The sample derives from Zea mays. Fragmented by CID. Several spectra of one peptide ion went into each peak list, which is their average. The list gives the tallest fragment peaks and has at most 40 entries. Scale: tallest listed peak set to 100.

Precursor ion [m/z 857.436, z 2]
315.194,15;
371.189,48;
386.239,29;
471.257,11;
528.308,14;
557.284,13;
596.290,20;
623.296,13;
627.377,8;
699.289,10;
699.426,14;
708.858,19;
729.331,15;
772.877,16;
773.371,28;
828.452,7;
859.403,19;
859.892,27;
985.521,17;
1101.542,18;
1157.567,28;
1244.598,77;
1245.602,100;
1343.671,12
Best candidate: AVEAVSGN(deam)GTEAVAAAPAK (0.90)
Modified residues: deamidation on N8
Elemental formula: C72H120N20O28
Calculated mass: 1712.8581 Da
Share of listed intensity explained: 68%
Residues the ladder does not order: A1-A4, G7-N8, G9-A12, P17-K19
Interpreted peaks: 315.194: y3, 386.239: y4, 528.308: y6, 627.377: y7, 985.521: y11, 1157.567: y13, 1244.598: y14, 1343.671: y15, 371.189: b4, 557.284: b6, 729.331: b8, 596.290: b7-H2O, 1245.602: y14 M+1